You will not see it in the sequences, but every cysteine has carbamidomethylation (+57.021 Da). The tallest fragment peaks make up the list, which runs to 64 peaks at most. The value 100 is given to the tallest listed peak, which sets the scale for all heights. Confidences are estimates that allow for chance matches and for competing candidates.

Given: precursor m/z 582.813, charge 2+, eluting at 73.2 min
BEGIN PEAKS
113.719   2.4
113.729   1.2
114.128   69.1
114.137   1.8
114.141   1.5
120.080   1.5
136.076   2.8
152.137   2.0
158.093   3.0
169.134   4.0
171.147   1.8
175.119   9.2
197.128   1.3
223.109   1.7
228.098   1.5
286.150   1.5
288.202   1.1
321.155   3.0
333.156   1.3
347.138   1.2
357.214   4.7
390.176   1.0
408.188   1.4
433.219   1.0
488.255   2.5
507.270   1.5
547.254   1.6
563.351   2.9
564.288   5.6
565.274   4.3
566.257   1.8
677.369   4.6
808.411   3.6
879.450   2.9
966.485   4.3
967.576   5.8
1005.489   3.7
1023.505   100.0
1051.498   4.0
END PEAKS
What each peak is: 175.119: y1, 507.270: y5, 564.288: y6, 677.369: y7, 808.411: y8, 879.450: y9, 966.485: y10, 1023.505: y11, 357.214: b4, 488.255: b5, 158.093: y1-NH3, 286.150: y3-NH3, 433.219: y4-NH3, 1005.489: y11-H2O, 114.128: a1, 171.147: a2, 333.156: internal GGFA, 347.138: internal GSAM, 120.080: immonium F
First choice: (me2)-LGSAMIGGFAGR (90%)
Modified residues: dimethylation on the N-terminus | Chemical formula: C51H85N15O14S | Monoisotopic mass: 1163.6121 Da | Share of listed intensity explained: 83% | Bonds covered: 8 of 11 | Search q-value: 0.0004 | Source protein: Myelin expression factor 2 (Myef2, Q8C854) | Organism: Mus musculus | Measured neutral mass: 1163.611 Da | Order not shown by the fragments: G8-G11

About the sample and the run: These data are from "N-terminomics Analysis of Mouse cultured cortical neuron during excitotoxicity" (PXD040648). Sample source (organism): Mus musculus. Sample conditions: strain: C57BL/6; material: primary cortical neurons (embryonic, 7 days in vitro); medium: neurobasal medium with B27; extract: N-terminal peptide enrichment (TAILS); fraction: fraction 1. Digest: trypsin. Precursors were fragmented using HCD; instrument: LTQ Orbitrap.